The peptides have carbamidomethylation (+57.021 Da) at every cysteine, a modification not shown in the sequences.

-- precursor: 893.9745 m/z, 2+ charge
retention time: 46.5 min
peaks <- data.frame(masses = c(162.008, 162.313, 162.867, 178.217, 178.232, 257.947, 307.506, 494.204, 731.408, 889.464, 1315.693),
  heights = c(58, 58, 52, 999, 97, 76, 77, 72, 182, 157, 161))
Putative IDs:
- ASAK[+114.0429]AQNLSAPITSASR: 0.60
Measured neutral mass: 1785.934 Da
Ion assignments: y7 731.41; y9 889.46; y13 1315.69

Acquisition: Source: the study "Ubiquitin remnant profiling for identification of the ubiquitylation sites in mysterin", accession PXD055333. Sample species: Homo sapiens. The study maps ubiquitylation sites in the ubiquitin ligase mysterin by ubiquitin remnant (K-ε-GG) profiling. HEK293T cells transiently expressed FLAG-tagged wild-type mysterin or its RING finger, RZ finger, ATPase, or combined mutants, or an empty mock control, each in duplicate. Proteolysis was carried out with trypsin. Acquisition details: instrument Orbitrap Fusion Lumos, fragmentation HCD.